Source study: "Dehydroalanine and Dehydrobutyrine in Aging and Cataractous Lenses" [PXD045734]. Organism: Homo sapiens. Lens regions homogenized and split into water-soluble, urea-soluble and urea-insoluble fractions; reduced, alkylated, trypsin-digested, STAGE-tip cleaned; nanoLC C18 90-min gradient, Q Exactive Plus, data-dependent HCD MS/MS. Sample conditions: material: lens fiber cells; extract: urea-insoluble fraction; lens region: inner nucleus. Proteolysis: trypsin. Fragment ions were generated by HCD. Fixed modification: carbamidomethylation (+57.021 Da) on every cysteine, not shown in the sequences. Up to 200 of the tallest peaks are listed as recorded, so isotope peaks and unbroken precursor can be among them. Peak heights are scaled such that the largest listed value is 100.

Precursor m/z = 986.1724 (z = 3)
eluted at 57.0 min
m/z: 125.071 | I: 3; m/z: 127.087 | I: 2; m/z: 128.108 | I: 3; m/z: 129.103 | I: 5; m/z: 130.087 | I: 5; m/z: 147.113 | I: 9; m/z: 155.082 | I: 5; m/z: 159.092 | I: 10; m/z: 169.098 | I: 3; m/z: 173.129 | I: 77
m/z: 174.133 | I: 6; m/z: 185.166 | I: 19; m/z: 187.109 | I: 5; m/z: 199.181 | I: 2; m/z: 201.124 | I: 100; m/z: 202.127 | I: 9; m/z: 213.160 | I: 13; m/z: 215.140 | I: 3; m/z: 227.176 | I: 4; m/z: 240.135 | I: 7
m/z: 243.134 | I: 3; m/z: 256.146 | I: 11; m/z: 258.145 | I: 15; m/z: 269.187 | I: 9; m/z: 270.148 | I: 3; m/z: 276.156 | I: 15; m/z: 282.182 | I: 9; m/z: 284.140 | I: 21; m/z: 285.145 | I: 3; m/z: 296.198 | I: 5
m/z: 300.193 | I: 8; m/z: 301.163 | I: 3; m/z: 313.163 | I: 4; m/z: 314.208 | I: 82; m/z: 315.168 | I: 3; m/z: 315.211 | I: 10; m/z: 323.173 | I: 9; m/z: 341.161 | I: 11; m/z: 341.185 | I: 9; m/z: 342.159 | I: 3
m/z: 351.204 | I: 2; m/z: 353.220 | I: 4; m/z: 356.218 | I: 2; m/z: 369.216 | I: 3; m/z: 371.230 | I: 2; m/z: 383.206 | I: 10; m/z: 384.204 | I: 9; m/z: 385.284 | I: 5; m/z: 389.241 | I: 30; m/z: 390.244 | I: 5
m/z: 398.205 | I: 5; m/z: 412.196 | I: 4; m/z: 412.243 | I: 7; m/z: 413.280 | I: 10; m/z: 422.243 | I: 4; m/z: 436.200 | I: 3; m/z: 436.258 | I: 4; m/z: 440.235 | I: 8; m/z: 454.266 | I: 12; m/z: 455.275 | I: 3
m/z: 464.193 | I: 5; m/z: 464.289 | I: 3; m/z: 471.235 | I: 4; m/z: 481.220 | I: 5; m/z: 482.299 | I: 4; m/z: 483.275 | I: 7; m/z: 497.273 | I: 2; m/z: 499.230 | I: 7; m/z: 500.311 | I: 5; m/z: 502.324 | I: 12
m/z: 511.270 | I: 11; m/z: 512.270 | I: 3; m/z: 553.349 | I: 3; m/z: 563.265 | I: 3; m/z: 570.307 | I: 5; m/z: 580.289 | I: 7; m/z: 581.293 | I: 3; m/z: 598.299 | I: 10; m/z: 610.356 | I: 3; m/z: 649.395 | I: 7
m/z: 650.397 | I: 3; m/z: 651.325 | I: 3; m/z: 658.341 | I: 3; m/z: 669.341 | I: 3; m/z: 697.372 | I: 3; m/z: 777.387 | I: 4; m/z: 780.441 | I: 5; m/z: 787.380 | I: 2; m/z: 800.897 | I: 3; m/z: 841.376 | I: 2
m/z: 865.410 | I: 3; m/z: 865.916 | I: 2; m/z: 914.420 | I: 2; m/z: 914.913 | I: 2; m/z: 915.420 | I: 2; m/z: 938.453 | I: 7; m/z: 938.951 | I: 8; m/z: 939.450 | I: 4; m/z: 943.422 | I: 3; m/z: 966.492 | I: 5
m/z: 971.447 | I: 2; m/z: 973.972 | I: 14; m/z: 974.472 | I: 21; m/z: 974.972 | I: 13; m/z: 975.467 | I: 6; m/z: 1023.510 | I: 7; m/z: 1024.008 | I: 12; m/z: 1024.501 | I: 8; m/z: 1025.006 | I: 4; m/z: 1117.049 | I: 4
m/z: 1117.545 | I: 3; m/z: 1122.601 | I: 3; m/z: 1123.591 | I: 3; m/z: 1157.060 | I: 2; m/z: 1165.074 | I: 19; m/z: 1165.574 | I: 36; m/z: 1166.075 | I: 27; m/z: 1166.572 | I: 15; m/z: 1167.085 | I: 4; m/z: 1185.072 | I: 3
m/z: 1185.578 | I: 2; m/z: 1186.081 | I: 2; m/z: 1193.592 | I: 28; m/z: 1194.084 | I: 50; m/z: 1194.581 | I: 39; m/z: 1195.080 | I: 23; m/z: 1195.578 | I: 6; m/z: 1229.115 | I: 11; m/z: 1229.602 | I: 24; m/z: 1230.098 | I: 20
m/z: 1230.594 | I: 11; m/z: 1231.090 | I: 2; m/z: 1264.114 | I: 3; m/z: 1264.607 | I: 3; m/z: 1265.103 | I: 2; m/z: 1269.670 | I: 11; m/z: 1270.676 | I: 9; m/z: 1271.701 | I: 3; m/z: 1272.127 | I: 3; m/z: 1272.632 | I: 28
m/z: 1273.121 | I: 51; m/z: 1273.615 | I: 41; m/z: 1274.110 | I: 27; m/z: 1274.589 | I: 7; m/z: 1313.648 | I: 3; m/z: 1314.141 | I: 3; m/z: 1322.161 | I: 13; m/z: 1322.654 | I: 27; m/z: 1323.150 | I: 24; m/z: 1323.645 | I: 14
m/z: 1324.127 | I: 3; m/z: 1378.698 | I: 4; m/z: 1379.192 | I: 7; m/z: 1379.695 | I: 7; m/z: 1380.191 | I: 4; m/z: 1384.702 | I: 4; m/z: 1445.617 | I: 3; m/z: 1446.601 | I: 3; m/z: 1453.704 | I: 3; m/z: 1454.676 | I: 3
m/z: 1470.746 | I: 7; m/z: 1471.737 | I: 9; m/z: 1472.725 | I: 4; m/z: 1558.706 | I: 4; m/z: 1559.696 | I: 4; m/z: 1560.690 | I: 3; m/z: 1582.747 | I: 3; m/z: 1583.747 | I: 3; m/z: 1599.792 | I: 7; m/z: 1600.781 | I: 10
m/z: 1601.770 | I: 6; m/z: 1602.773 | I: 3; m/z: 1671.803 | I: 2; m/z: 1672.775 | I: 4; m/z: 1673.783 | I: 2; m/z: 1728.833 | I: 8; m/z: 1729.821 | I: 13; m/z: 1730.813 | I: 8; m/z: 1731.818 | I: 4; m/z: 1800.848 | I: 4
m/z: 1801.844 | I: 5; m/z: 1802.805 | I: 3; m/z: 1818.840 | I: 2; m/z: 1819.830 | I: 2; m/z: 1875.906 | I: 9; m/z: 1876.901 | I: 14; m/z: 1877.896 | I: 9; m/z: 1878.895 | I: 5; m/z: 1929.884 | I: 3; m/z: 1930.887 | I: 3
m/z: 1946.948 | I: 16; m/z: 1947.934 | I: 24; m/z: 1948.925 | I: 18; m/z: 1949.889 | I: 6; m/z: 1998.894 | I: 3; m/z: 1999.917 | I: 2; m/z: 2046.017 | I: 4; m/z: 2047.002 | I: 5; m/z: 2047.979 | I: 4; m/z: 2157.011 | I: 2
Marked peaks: 147.113 (y(1)), 276.156 (y(2)), 389.241 (y(3)), 502.324 (y(4)), 649.395 (y(5)), 780.441 (y(6)), 966.492 (y(8)), 1122.601 (y(9)), 1269.670 (y(10)), 1384.702 (y(11)), 1471.737 (y(12)), 1599.792 (y(13)), 1728.833 (y(14)), 1875.906 (y(15)), 938.453 (y(15)++), 1946.948 (y(16)), 973.972 (y(16)++), 2046.017 (y(17)), 1023.510 (y(17)++), 1165.074 (y(19)++), 1193.592 (y(20)++), 1229.115 (y(21)++), 1272.632 (y(22)++), 1322.161 (y(23)++), 1378.698 (y(24)++), 201.124 (b(2)), 314.208 (b(3)), 413.280 (b(4)), 500.311 (b(5)), 129.103 (y(1)-H2O), 130.087 (y(1)-NH3), 258.145 (y(2)-H2O), 371.230 (y(3)-H2O), 1453.704 (y(12)-H2O), 1582.747 (y(13)-NH3), 1185.072 (y(20)-NH3++), 1264.114 (y(22)-NH3++), 1313.648 (y(23)-NH3++), 296.198 (b(3)-H2O), 482.299 (b(5)-H2O), 610.356 (b(7)-H2O), 173.129 (a(2)), 385.284 (a(4)), 127.087 (int(GP-CO)), 155.082 (int(GP)), 169.098 (int(VS-H2O)), 185.166 (int(IV-CO)), 187.109 (int(VS)), 199.181 (int(II-CO)), 213.160 (int(IV)), 215.140 (int(LE-CO)), 227.176 (int(II)), 243.134 (int(LE)), 256.146 (int(PW-CO)), 282.182 (int(IVS-H2O)), 284.140 (int(PW)), 300.193 (int(IVS)), 315.168 (int(VSAG)), 341.161 (int(GPW)), 356.218 (int(ILE)), 440.235 (int(GPWV)), 159.092 (imm W), 174.133 (a(2) 13C), 202.127 (b(2) 13C), 285.145 (int(PW) 13C), 315.211 (b(3) 13C), 390.244 (y(3) 13C), 650.397 (y(5) 13C), 938.951 (y(15)++ 13C), 939.450 (y(15)++ 13C2), 974.472 (y(16)++ 13C), 974.972 (y(16)++ 13C2), 975.467 (y(16)++ 13C3), 1024.008 (y(17)++ 13C), 1024.501 (y(17)++ 13C2), 1025.006 (y(17)++ 13C3), 1165.574 (y(19)++ 13C), 1166.075 (y(19)++ 13C2), 1166.572 (y(19)++ 13C3), 1185.578 (y(20)-NH3++ 13C), 1186.081 (y(20)-NH3++ 13C2), 1194.084 (y(20)++ 13C), 1194.581 (y(20)++ 13C2), 1195.080 (y(20)++ 13C3), 1264.607 (y(22)-NH3++ 13C), 1265.103 (y(22)-NH3++ 13C2), 1270.676 (y(10) 13C), 1314.141 (y(23)-NH3++ 13C), 1322.654 (y(23)++ 13C), 1323.150 (y(23)++ 13C2), 1323.645 (y(23)++ 13C3), 1379.192 (y(24)++ 13C), 1379.695 (y(24)++ 13C2), 1380.191 (y(24)++ 13C3), 1583.747 (y(13)-NH3 13C), 1729.821 (y(14) 13C), 1730.813 (y(14) 13C2), 1731.818 (y(14) 13C3), 1876.901 (y(15) 13C), 1877.896 (y(15) 13C2), 1878.895 (y(15) 13C3)
Suggested sequence: SIIVSAGPWVAFEQSN[Deamidated]FRGEMFILEK
Reliability: highly likely
Other contenders: none close
Modifications: deamidation on N16; Formula: C137H206N32O39S; Calculated monoisotopic mass: 2955.4841 Da; Precursor mass error: +3.8 ppm; Matched intensity: 67%; Backbone bonds with an ion: 22 of 25; From protein: Beta-crystallin B1 (CRYBB1, P53674); Residues: 93-118; Protein's organism: Homo sapiens; Order not shown by the fragments: S1-I2, P8-W9, G19-E20